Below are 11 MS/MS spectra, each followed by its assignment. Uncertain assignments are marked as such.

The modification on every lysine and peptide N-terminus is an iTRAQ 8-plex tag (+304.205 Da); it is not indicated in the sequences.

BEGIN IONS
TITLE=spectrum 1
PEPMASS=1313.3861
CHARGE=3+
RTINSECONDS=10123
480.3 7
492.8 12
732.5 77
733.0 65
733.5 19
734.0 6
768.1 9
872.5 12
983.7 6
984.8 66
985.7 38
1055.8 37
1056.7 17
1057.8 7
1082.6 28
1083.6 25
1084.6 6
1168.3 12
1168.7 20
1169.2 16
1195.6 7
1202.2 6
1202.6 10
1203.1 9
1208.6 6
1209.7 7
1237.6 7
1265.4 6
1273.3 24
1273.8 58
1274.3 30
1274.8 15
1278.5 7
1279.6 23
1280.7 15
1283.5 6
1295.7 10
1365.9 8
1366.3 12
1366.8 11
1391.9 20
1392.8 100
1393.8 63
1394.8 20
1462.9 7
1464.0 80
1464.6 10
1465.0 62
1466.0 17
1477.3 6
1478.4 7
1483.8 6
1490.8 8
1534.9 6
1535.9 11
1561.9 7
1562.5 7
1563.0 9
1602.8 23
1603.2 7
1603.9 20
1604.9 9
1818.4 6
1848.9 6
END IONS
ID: TEADTEQ[Deamidated]QALPLPDLAEQFAPPDVAPPLLIK picked at isotope +1
Match confidence: fairly high
Next best: nothing close
Calculated monoisotopic mass: 3936.1233 Da | Bond coverage: 9 of 30
Assigned peaks:
984.8	y6
492.8	y6^2
1055.8	y7 +A
1366.8	y10 +PDV
1464.0	y11 +P
732.5	y11^2
1534.9	y12 +A
768.1	y12^2
1168.3	y19^2
1273.3	y21^2 +PL
1208.6	b8
1279.6	b9 +A
1392.8	b10 +L
1602.8	b12 +PL
1202.2	b19^2
1237.6	b20^2 +A
1477.3	b25^2
985.7	y6+i
1056.7	y7+i
1280.7	b9+i
1393.8	b10+i

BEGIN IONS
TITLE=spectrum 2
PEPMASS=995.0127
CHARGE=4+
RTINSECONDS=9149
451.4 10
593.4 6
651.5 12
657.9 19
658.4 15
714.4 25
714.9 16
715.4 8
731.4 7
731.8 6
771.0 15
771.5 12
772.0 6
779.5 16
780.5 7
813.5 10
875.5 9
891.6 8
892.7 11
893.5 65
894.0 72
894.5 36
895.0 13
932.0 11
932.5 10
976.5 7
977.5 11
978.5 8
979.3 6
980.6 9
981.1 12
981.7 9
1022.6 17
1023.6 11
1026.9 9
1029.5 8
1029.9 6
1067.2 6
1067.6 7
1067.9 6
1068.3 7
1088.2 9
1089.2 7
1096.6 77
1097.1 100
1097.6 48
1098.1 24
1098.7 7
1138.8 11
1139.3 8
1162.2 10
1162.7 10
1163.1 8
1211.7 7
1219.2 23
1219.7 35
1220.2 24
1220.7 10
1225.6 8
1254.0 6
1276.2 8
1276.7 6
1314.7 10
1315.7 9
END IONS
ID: EQQNAFYEILNMPNLNEEQRN[Deamidated]GFIQSLK
Match confidence: very low
Next best: EQQNAFYEILNMPNLNEEQRNGFIQ[Deamidated]SLK - very low
Assigned peaks (best match):
451.4	y1 +K
651.5	y3 +SL
779.5	y4 +Q
892.7	y5 +I
1211.7	y8 +N[Deamidated]GF
731.4	y16^3
1162.2	y17^2 +M
1219.2	y18^2 +N
875.5	b5
1022.6	b6 +F
593.4	b7^2 +Y
1314.7	b8 +E
893.5	b12^2
1096.6	y7 or y16^2
780.5	y4+i
1023.6	b6+i
1315.7	b8+i

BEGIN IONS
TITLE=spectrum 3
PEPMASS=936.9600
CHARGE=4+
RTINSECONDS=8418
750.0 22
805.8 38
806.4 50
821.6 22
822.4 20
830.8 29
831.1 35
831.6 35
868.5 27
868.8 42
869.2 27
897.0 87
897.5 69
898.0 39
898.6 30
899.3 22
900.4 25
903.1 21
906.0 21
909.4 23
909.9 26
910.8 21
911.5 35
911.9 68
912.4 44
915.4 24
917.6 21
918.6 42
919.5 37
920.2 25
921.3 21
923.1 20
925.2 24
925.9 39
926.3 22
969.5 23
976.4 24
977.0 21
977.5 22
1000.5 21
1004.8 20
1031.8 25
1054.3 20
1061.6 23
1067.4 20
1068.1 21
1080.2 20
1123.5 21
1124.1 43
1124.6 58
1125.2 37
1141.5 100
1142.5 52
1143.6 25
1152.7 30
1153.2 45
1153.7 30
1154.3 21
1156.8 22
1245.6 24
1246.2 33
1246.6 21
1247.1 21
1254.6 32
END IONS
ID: GSLVALGFSDGQEARPEDIGWLN[Deamidated]GYNETTGER picked at isotope +1
Match confidence: fairly high
Next best: nothing close
Calculated monoisotopic mass: 3742.8018 Da | Bond coverage: 7 of 31
Assigned peaks:
806.4	y7
969.5	y8 +Y
1141.5	y10 +N[Deamidated]G
1254.6	y11 +L
976.4	y17^2
897.0	b15^2
1124.1	b19^2
1152.7	b20^2 +G
1245.6	b21^2 +W
1142.5	y10+i

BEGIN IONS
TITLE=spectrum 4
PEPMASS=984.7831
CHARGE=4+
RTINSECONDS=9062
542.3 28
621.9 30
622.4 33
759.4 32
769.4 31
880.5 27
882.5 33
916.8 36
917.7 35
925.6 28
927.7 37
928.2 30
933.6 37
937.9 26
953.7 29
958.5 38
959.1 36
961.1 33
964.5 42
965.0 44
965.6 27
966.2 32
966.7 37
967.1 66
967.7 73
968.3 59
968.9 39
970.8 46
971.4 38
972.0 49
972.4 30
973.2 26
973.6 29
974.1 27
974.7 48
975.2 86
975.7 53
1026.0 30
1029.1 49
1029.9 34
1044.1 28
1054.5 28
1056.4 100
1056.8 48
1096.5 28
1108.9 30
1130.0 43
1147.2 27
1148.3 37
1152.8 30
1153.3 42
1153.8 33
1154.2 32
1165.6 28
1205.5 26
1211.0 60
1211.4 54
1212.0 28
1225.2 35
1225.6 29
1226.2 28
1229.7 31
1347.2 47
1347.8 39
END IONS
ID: not identified

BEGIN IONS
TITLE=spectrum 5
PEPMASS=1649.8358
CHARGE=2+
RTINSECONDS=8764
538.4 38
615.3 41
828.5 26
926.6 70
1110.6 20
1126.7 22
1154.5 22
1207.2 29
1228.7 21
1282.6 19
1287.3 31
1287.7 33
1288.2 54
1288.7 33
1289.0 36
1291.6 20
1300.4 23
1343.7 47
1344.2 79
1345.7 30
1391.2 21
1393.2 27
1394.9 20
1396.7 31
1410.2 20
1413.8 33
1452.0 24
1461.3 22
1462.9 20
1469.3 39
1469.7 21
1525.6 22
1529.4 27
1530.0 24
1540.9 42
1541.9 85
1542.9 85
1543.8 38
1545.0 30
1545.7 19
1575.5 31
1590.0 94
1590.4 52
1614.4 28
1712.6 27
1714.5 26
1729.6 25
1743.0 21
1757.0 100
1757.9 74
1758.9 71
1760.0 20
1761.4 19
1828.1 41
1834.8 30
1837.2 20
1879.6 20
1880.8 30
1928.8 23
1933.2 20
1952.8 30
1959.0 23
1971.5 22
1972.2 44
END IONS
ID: YFPDVTVTWEVDGTTQTTGIEN[Deamidated]SK picked at isotope +1
Match confidence: fairly high
Next best: nothing close
Calculated monoisotopic mass: 3296.6550 Da | Bond coverage: 7 of 23
Assigned peaks:
538.4	y2 +SK
1282.6	y9
1541.9	y12 +GTT
615.3	b2 +YF
926.6	b5 +PDV
1126.7	b7 +TV
1413.8	b9 +TW
1757.0	b12 +EVD
1757.9	b12+i

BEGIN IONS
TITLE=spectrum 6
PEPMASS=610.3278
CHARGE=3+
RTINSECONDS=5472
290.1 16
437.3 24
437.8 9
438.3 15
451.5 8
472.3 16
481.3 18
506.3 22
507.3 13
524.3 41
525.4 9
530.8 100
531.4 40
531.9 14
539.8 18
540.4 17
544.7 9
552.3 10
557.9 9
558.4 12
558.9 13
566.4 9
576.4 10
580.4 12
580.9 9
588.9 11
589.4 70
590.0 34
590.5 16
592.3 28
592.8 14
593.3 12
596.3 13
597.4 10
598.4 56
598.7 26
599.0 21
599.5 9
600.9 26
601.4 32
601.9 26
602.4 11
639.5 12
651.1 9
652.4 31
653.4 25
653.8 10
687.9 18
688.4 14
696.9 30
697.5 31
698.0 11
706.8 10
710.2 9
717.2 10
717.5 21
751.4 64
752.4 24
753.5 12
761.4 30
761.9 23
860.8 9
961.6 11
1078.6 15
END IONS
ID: VTQGTTSVVQSFN[Deamidated]R
Match confidence: fairly high
Next best: nothing close
Calculated monoisotopic mass: 1827.9633 Da | Bond coverage: 6 of 13
Assigned peaks:
290.1	y2 +N[Deamidated]R
437.3	y3 +F
524.3	y4 +S
652.4	y5 +Q
751.4	y6 +V
599.0	y11^2
1078.6	b8
539.8	b8^2
589.4	b9^2 +V
696.9	b11^2 +QS
506.3	y4-18
530.8	b8-18^2
525.4	y4+i
752.4	y6+i

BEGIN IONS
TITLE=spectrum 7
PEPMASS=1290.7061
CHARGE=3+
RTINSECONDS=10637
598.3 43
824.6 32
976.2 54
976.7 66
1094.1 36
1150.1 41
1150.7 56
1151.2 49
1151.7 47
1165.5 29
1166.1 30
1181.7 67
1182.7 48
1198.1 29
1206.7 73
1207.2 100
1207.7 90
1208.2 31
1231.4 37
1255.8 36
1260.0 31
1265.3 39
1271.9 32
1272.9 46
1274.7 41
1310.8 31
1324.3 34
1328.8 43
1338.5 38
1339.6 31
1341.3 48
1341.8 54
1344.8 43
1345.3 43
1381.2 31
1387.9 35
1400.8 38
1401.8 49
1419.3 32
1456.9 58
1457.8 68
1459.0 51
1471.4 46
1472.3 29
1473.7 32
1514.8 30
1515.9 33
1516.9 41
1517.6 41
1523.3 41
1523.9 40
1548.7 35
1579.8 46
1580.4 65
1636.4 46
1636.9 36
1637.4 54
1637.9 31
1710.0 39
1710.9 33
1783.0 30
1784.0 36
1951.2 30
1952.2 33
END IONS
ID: RPLWLN[Deamidated]WENPDIMSELLFQNNEIIFK picked at isotope +1
Match confidence: very low
Next best: RPLWLNWEN[Deamidated]PDIMSELLFQNNEIIFK picked at isotope +1 - very low
Assigned peaks (best match):
598.3	y2 +FK
824.6	y4 +II
1181.7	y7 +NNE
1456.9	y9 +FQ
1400.8	b8
1514.8	b9 +N
1094.1	b15^2
1150.7	b16^2 +L
1207.2	b17^2 +L
1344.8	b19^2 +FQ
1401.8	b20^2 +N
1523.3	b22^2 +NE
1579.8	b23^2 +I
1636.4	b24^2 +I
1710.0	b25^2 +F
1198.1	b17-18^2
1271.9	b7 or b18-18^2
1182.7	y7+i
1515.9	b9+i

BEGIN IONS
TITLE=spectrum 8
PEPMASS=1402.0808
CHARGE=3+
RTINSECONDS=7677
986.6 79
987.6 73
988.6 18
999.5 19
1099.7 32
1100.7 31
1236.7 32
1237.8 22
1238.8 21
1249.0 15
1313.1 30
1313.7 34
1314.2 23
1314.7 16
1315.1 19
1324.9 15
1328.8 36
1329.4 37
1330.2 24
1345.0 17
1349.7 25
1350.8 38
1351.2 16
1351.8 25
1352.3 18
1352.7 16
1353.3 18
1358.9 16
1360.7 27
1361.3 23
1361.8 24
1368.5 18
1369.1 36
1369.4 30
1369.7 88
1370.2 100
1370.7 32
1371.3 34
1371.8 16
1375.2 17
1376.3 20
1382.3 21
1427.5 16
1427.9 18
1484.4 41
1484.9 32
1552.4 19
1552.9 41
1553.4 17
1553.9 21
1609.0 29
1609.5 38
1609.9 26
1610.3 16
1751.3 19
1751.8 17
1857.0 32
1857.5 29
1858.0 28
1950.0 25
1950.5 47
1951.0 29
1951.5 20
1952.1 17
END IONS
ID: ADNKFNKEQ[Deamidated]QNAFYEILHLPNLTEEQR picked at isotope +1
Match confidence: medium
Next best: nothing close
Assigned peaks:
986.6	y8
1099.7	y9 +L
1236.7	y10 +H
1349.7	y11 +L
1857.0	y25^2
1427.9	b16^2
1484.4	b17^2 +L
1552.9	b18^2 +H
1609.5	b19^2 +L
1237.8	y10+i

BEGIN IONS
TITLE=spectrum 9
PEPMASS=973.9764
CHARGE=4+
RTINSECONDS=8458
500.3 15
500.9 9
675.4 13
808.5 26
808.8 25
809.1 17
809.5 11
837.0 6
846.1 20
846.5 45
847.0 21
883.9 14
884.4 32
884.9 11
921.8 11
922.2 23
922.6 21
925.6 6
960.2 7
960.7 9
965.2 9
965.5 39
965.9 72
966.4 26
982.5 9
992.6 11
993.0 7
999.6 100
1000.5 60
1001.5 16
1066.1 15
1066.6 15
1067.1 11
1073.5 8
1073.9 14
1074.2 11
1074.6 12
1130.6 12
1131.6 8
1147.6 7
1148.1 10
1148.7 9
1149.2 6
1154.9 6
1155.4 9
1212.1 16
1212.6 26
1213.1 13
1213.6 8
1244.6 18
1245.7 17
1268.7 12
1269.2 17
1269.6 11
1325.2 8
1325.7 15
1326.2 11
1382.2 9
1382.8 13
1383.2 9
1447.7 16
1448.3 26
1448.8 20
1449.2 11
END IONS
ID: ADNNFNKEQQN[Deamidated]AFYEILNMPNLNEEQR
Match confidence: very low
Next best: ADNN[Deamidated]FNKEQQNAFYEILNMPNLNEEQR - very low; ADN[Deamidated]NFNKEQQNAFYEILNMPNLNEEQR - very low; ADNNFN[Deamidated]KEQQNAFYEILNMPNLNEEQR - very low
Assigned peaks (best match):
675.4	y5
999.6	y8 +PNL
500.3	y8^2
1130.6	y9 +M
1244.6	y10 +N
992.6	b12^2
1066.1	b13^2 +F
1147.6	b14^2 +Y
1212.1	b15^2 +E
1268.7	b16^2 +I
1325.2	b17^2 +L
1382.2	b18^2 +N
1447.7	b19^2 +M
884.4	y7-18
1000.5	y8+i
1131.6	y9+i
1245.7	y10+i

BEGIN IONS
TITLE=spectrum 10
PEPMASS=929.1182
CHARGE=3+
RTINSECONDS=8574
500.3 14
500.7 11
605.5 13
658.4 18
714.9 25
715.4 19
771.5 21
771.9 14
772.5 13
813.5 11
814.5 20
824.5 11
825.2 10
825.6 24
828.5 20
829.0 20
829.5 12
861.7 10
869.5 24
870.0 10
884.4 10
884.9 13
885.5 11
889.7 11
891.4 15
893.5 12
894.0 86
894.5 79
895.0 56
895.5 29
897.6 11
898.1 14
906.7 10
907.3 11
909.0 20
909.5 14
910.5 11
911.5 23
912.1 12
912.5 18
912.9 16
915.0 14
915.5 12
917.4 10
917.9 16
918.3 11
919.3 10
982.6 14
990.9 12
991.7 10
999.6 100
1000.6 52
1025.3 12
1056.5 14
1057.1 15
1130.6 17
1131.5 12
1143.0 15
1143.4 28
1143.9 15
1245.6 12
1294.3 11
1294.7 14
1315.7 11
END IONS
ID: EQQN[Deamidated]AFYEILNMPNLNEEQR
Match confidence: very low
Next best: EQ[Deamidated]QNAFYEILNMPNLNEEQR - very low; EQQ[Deamidated]NAFYEILNMPNLNEEQR - very low
Assigned peaks (best match):
1130.6	y9
1315.7	b8
828.5	b11^2 +ILN
894.0	b12^2 +M
884.4	y7-18
771.5	b10^2 or y6-17
999.6	y8 or b14^2
1131.5	y9+i

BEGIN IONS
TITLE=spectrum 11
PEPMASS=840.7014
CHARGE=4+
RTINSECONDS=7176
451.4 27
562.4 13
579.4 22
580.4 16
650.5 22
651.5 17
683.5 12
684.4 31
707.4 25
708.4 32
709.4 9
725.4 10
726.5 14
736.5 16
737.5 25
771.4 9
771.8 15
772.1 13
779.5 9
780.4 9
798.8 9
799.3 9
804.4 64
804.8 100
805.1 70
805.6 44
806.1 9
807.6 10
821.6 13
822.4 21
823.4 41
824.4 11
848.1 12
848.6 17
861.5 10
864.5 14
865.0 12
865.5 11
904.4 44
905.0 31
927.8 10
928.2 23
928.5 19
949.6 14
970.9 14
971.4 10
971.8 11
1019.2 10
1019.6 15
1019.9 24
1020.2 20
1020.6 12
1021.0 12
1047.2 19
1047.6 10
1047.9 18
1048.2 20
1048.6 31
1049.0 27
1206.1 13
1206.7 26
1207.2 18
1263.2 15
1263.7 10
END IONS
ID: N[Deamidated]GFIQSLKDDPSQSANVLGEAQK
Match confidence: medium
Next best: NGFIQ[Deamidated]SLKDDPSQSANVLGEAQK - very low; NGFIQSLKDDPSQ[Deamidated]SANVLGEAQK - very low; NGFIQSLKDDPSQSAN[Deamidated]VLGEAQK - very low
Assigned peaks (best match):
451.4	y1 +K
579.4	y2 +Q
650.5	y3 +A
779.5	y4 +E
949.6	y6 +LG
737.5	b4
864.5	b10^2
1206.1	b17^2
562.4	y2-17
1047.6	b7-18
1048.6	y7 or b7-17

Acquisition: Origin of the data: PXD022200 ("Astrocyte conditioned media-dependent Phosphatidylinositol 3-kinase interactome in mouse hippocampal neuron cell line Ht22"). The biological material was derived from Mus musculus. Recorded for this sample: strain: Ht22; material: cells; extract: PI3K p85 immunoprecipitate; mixed channels: astrocyte conditioned media x3, cell-free media x3, blocking-peptide negative control. Proteolytic enzyme: trypsin. Instrument used: Orbitrap Fusion. Fragmentation used: CID. Fragments were measured at unit resolution, so match them within 0.5 m/z.